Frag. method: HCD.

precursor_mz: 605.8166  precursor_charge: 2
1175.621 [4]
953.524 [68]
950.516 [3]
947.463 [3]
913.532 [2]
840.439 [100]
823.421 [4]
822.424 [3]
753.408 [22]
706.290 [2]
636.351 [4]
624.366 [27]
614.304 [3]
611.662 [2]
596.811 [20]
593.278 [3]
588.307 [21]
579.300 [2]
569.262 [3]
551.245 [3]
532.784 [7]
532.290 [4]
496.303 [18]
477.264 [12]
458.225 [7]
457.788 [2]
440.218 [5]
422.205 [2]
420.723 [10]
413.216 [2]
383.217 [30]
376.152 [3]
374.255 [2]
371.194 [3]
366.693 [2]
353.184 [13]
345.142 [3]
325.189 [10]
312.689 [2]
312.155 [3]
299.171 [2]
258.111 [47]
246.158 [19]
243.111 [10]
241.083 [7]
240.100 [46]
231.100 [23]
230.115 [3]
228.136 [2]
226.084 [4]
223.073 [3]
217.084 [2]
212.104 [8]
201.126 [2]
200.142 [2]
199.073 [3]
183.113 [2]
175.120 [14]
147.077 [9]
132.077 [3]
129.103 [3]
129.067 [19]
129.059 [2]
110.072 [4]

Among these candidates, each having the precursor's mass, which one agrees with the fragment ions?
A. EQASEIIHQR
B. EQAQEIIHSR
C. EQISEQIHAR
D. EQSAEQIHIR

C
Ion types: b and y; matched: 4 for A, 4 for B, 13 for C and 5 for D.

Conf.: almost certain, 99%
Ion assignments:
y1 175.120
y2 246.158
y3 383.217
y4 496.303
y5 624.366
y6 753.408
y7 840.439
y7++ 420.723
y8 953.524
y8++ 477.264
b2 258.111
b3 371.194
b4 458.225
y7-H2O 822.424
y9-H2O++ 532.290
y9-NH3++ 532.784
b2-H2O 240.100
b2-NH3 241.083
b3-H2O 353.184
b4-H2O 440.218
b5-H2O 569.262
b8-H2O 947.463
a2 230.115
precursor-H2O++ 596.811
IS-H2O internal 183.113
SE-H2O internal 199.073
IS internal 201.126
SE internal 217.084
SEQ internal 345.142
imm(H) 110.072